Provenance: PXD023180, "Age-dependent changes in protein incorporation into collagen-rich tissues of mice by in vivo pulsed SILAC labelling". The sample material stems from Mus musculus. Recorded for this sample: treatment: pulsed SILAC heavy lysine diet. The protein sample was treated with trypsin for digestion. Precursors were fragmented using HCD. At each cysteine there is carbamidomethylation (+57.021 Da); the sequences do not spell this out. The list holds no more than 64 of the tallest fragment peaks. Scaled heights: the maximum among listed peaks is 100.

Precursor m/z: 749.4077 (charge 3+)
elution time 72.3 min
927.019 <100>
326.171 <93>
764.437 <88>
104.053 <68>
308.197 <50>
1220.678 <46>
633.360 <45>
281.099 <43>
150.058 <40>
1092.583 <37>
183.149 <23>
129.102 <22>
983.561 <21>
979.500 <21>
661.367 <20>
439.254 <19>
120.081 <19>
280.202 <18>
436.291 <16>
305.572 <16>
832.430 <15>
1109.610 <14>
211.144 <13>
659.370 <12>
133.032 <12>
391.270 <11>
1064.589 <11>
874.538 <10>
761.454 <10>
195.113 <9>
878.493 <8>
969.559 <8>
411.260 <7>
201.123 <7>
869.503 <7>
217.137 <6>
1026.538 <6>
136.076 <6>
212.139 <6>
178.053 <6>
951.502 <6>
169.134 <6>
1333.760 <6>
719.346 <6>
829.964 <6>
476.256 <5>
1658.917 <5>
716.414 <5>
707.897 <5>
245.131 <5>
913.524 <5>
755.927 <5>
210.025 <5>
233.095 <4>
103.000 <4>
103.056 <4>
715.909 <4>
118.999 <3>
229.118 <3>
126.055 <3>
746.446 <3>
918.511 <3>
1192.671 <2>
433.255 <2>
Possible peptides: {"YLRLDGNFLKPPIPLDLMM": "firm, 99%"}
Mods: none; Chemical formula: C105H168N24O26S2; Share of listed intensity explained: 80%; Bonds covered: 13 of 18; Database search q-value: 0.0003; Protein match: Prolargin (Prelp, Q9JK53); Species: Mus musculus; Precursor neutral mass: 2245.201 Da; Cleavage: one end was not made by the enzyme; Order not fixed by the main ion series: Y1-R3, L4-D5, G6-N7, P14-L15
Peaks accounted for:
927.019 b16^2
326.171 int PLD
764.437 b13^2
104.053 M immonium
308.197 int PPI
1220.678 b10
633.360 int PPIPLD
281.099 y2
150.058 y1
1092.583 b9
183.149 int PI-28
983.561 b17^2
979.500 b8
661.367 b5
439.254 int IPLD
120.081 F immonium
436.291 int LKPP
832.430 b7
211.144 int PI
659.370 b11^2
1064.589 a9
195.113 int PP
201.123 int LD-28
869.503 b15^2
217.137 int LM-28
1026.538 y9
136.076 Y immonium
951.502 a8
719.346 y6
707.897 b12^2
245.131 int LM
755.927 b13-17^2
229.118 int LD
918.511 b16-17^2
433.255 b3